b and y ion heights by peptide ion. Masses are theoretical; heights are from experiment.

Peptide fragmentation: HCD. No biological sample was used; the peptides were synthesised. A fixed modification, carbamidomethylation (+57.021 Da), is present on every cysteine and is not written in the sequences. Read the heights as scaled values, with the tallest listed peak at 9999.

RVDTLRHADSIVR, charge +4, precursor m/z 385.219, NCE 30
> mz: 741.437, int: 900 b6
> mz: 660.367, int: 500 y6
> mz: 641.847, int: 200 y11^2
> mz: 589.330, int: 3100 y5
> mz: 585.336, int: 600 b5
> mz: 584.333, int: 500 y10^2
> mz: 576.299, int: 3300 b10^2
> mz: 533.809, int: 1000 y9^2
> mz: 532.783, int: 5497 b9^2
> mz: 477.267, int: 1000 y8^2
> mz: 475.270, int: 1000 b8^2
> mz: 474.303, int: 6601 y4
> mz: 472.251, int: 900 b4
> mz: 439.751, int: 5800 b7^2
> mz: 399.217, int: 300 y7^2
> mz: 389.891, int: 1300 y10^3
> mz: 387.271, int: 2800 y3
> mz: 384.535, int: 1200 b10^3
> mz: 355.525, int: 6601 b9^3
> mz: 317.182, int: 300 b8^3
> mz: 293.503, int: 1600 b7^3
> mz: 274.187, int: 9999 y2
> mz: 256.177, int: 700 b2
> mz: 194.139, int: 300 y3^2
> mz: 175.119, int: 5497 y1

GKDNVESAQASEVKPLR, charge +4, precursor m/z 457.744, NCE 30
> mz: 1027.589, int: 700 y9
> mz: 899.531, int: 5800 y8
> mz: 828.494, int: 7299 y7
> mz: 801.374, int: 800 b8
> mz: 741.462, int: 2600 y6
> mz: 730.337, int: 1500 b7
> mz: 657.854, int: 4099 y12^2
> mz: 643.305, int: 1700 b6
> mz: 612.419, int: 4499 y5
> mz: 593.333, int: 8798 y11^2
> mz: 549.817, int: 5200 y10^2
> mz: 514.298, int: 6401 y9^2
> mz: 513.351, int: 5297 y4
> mz: 450.269, int: 9999 y8^2
> mz: 415.194, int: 6699 b4
> mz: 414.751, int: 4799 y7^2
> mz: 385.256, int: 9701 y3
> mz: 371.235, int: 400 y6^2
> mz: 306.713, int: 1200 y5^2
> mz: 301.151, int: 1500 b3
> mz: 288.203, int: 400 y2
> mz: 208.100, int: 400 b4^2
> mz: 186.124, int: 700 b2
> mz: 175.119, int: 2199 y1

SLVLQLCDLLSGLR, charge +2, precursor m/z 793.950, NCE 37
> mz: 1287.709, int: 2500 y11
> mz: 1174.625, int: 1999 y10
> mz: 1046.566, int: 4499 y9
> mz: 933.482, int: 4099 y8
> mz: 773.452, int: 1500 y7
> mz: 658.425, int: 4399 y6
> mz: 545.341, int: 1200 y5
> mz: 432.257, int: 1800 y4
> mz: 413.276, int: 300 b4
> mz: 345.224, int: 1000 y3
> mz: 300.192, int: 3501 b3
> mz: 201.123, int: 9999 b2
> mz: 175.119, int: 1999 y1

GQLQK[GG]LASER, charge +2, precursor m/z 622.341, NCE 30
> mz: 1058.595, int: 5400 y8
> mz: 945.511, int: 6498 y7
> mz: 853.489, int: 900 b7
> mz: 817.453, int: 8700 y6
> mz: 782.452, int: 700 b6
> mz: 669.368, int: 1200 b5
> mz: 593.831, int: 1400 y9^2
> mz: 575.315, int: 8197 y5
> mz: 529.801, int: 4499 y8^2
> mz: 473.259, int: 1500 y7^2
> mz: 462.231, int: 6801 y4
> mz: 409.230, int: 500 y6^2
> mz: 391.194, int: 4699 y3
> mz: 304.162, int: 1200 y2
> mz: 299.171, int: 2600 b3
> mz: 186.087, int: 9999 b2
> mz: 175.119, int: 3401 y1

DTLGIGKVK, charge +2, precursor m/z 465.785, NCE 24
> mz: 784.456, int: 800 b8
> mz: 714.487, int: 4699 y7
> mz: 601.403, int: 9999 y6
> mz: 544.382, int: 1500 y5
> mz: 500.271, int: 500 b5
> mz: 431.298, int: 3300 y4
> mz: 408.271, int: 1899 y8^2
> mz: 387.187, int: 1700 b4
> mz: 374.276, int: 100 y3
> mz: 357.747, int: 3701 y7^2
> mz: 330.166, int: 300 b3
> mz: 246.181, int: 400 y2
> mz: 217.082, int: 3200 b2
> mz: 147.113, int: 700 y1

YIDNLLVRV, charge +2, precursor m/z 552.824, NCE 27
> mz: 941.578, int: 800 y8
> mz: 828.494, int: 9999 y7
> mz: 732.393, int: 100 b6
> mz: 713.467, int: 1600 y6
> mz: 619.309, int: 700 b5
> mz: 599.424, int: 1000 y5
> mz: 506.225, int: 600 b4
> mz: 494.285, int: 700 b8^2
> mz: 486.340, int: 3899 y4
> mz: 471.293, int: 200 y8^2
> mz: 392.182, int: 1000 b3
> mz: 373.256, int: 1999 y3
> mz: 277.155, int: 3401 b2
> mz: 274.187, int: 1999 y2

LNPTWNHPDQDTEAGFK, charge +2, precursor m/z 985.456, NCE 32
> mz: 1742.777, int: 800 y15
> mz: 1676.730, int: 500 b15
> mz: 1645.724, int: 500 y14
> mz: 1619.708, int: 400 b14
> mz: 1548.671, int: 400 b13
> mz: 1544.676, int: 1200 y13
> mz: 1419.629, int: 200 b12
> mz: 1358.597, int: 2199 y12
> mz: 1318.581, int: 500 b11
> mz: 1244.554, int: 2300 y11
> mz: 1203.554, int: 100 b10
> mz: 1107.495, int: 9999 y10
> mz: 1075.496, int: 400 b9
> mz: 1010.443, int: 700 y9
> mz: 928.914, int: 1100 y16^2
> mz: 912.403, int: 200 b16^2
> mz: 895.416, int: 1400 y8
> mz: 871.892, int: 9599 y15^2
> mz: 863.416, int: 2099 b7
> mz: 823.366, int: 600 y14^2
> mz: 772.842, int: 1100 y13^2
> mz: 767.357, int: 500 y7
> mz: 726.357, int: 300 b6
> mz: 679.802, int: 600 y12^2
> mz: 652.330, int: 1800 y6
> mz: 622.781, int: 700 y11^2
> mz: 612.314, int: 200 b5
> mz: 554.251, int: 100 y10^2
> mz: 551.282, int: 500 y5
> mz: 426.235, int: 300 b4
> mz: 422.240, int: 2700 y4
> mz: 351.203, int: 1800 y3
> mz: 294.181, int: 1300 y2
> mz: 228.134, int: 1999 b2
> mz: 147.113, int: 1400 y1

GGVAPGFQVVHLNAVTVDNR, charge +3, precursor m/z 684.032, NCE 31
> mz: 1336.733, int: 400 y12
> mz: 1237.665, int: 1500 y11
> mz: 1162.637, int: 300 b12
> mz: 1138.596, int: 2700 y10
> mz: 1001.537, int: 1600 y9
> mz: 918.989, int: 900 y17^2
> mz: 888.453, int: 2300 y8
> mz: 883.471, int: 9999 y16^2
> mz: 834.944, int: 2400 y15^2
> mz: 806.434, int: 900 y14^2
> mz: 774.410, int: 1000 y7
> mz: 732.900, int: 700 y13^2
> mz: 723.896, int: 300 b15^2
> mz: 703.373, int: 1100 y6
> mz: 668.870, int: 400 y12^2
> mz: 619.336, int: 500 y11^2
> mz: 604.305, int: 2199 y5
> mz: 586.298, int: 100 b7
> mz: 581.822, int: 200 b12^2
> mz: 569.802, int: 900 y10^2
> mz: 503.257, int: 400 y4
> mz: 404.189, int: 600 y3
> mz: 382.208, int: 200 b5
> mz: 289.162, int: 3999 y2
> mz: 285.156, int: 1600 b4
> mz: 214.119, int: 7402 b3
> mz: 175.119, int: 400 y1

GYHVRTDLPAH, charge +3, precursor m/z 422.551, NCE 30
> mz: 942.479, int: 1100 b8
> mz: 908.495, int: 200 y8
> mz: 829.395, int: 700 b7
> mz: 809.426, int: 100 y7
> mz: 604.812, int: 400 y10^2
> mz: 555.788, int: 300 b10^2
> mz: 552.278, int: 100 y5
> mz: 523.281, int: 4199 y9^2
> mz: 520.270, int: 1000 b9^2
> mz: 471.743, int: 1200 b8^2
> mz: 454.751, int: 3899 y8^2
> mz: 437.251, int: 900 y4
> mz: 415.201, int: 1899 b7^2
> mz: 405.217, int: 700 y7^2
> mz: 358.151, int: 1200 b3
> mz: 324.167, int: 1700 y3
> mz: 307.164, int: 400 b5^2
> mz: 227.114, int: 600 y2
> mz: 221.092, int: 300 b2
> mz: 162.587, int: 100 y3^2
> mz: 156.077, int: 9999 y1